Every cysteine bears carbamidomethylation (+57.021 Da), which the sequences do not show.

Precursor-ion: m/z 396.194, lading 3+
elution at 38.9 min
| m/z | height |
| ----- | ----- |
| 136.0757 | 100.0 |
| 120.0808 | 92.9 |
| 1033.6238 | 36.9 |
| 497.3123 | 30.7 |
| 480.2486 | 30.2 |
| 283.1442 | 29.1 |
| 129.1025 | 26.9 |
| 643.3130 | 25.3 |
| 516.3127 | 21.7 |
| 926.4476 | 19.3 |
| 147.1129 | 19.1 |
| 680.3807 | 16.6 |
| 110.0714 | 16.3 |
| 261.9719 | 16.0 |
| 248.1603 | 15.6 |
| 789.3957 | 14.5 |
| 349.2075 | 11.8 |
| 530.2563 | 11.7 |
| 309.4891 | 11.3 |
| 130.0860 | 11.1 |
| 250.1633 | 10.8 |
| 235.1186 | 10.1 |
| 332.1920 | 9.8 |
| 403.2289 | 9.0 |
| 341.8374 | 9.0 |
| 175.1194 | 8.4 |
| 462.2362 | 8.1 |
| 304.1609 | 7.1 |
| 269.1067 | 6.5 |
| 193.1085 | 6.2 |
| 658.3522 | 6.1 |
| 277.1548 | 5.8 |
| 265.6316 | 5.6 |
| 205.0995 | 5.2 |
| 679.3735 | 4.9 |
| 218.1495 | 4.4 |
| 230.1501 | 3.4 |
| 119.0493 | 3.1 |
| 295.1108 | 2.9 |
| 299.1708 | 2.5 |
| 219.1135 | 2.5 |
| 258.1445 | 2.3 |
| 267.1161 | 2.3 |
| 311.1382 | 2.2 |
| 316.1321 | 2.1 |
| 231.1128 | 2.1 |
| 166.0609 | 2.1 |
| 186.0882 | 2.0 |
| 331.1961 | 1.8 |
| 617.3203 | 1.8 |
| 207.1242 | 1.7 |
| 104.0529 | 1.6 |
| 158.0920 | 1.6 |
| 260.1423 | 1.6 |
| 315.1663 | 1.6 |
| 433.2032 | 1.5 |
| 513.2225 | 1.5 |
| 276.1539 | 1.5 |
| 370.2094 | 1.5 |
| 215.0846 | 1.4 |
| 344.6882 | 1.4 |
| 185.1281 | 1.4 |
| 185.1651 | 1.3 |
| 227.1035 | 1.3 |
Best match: YPHMKPEER
Confidence: almost certain, 99%
Mods: none | Theoretical neutral mass: 1185.5601 Da | Bonds covered: 8 of 8 | Protein match: Glutamate dehydrogenase (bb8, Q9VCN3) | Measured neutral mass: 1185.560 Da | Order not shown by the fragments: none
Assigned peaks: Y immonium = 136.0757 | y7 = 926.4476 | H immonium = 110.0714 | y6 = 789.3957 | y4 = 530.2563 | y7+++ = 309.4891 | y8+++ = 341.8374 | y1 = 175.1194 | y2 = 304.1609 | y5 = 658.3522 | y4++ = 265.6316 | M immonium = 104.0529 | y1-NH3 = 158.0920 | y3 = 433.2032

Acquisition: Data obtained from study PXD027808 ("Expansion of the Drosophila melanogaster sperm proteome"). The origin of the sample is Drosophila melanogaster. Sample details: strain: w1118; material: sperm from seminal vesicles; time: 7 days old; medium: cornmeal medium. Cleavage enzyme: trypsin. Measured on Q Exactive.